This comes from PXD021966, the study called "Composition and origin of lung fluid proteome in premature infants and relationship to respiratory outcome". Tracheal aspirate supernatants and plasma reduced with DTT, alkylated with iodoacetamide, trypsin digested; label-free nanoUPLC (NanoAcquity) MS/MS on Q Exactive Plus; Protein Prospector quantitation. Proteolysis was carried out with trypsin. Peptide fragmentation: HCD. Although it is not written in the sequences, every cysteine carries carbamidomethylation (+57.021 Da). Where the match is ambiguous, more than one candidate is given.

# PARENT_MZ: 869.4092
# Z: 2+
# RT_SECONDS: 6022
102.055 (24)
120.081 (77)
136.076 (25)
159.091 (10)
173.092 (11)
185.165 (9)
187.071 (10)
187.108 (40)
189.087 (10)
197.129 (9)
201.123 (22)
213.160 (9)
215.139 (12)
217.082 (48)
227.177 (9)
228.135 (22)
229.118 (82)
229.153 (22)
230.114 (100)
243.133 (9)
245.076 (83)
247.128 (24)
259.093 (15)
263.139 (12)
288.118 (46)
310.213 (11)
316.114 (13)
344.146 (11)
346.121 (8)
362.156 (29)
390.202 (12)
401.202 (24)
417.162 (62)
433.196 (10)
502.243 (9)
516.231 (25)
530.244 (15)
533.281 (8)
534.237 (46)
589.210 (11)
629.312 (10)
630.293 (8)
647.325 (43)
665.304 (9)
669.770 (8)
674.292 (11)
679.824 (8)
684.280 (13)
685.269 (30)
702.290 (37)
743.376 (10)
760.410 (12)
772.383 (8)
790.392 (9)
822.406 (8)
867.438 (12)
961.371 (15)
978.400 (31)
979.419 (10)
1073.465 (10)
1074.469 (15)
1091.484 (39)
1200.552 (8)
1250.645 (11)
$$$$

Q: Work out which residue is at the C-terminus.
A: Valine, symbol V.

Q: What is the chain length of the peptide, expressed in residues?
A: Peptide length = 15 residues.

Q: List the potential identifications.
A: SEEENLFEIITADEV (confidence 99%)

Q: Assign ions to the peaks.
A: 102.06 immonium E; 120.08 immonium F; 173.09 TA internal; 187.07 AD internal; 189.09 a2; 197.13 IT-H2O internal; 215.14 IT internal; 217.08 b2; 227.18 II internal; 228.14 NL internal; 229.12 y2-H2O; 243.13 EI internal; 245.08 DE internal; 247.13 y2; 259.09 EE internal; 288.12 TAD internal; 316.11 ADE internal; 344.15 y3-H2O; 346.12 b3; 362.16 y3; 390.20 LFE internal; 401.20 ITAD internal; 417.16 TADE internal; 433.20 y4; 516.23 y5-H2O; 534.24 y5; 589.21 b5; 629.31 y6-H2O; 647.33 y6; 684.28 b6-H2O; 685.27 b6-NH3; 702.29 b6; 760.41 y7; 961.37 b8-NH3; 978.40 b8; 1073.47 b9-H2O; 1074.47 b9-NH3; 1091.48 b9

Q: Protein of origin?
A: Pleckstrin (PLEK, P08567), residues 309 to 323.

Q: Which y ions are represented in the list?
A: y2, y3, y4, y5, y6 and y7.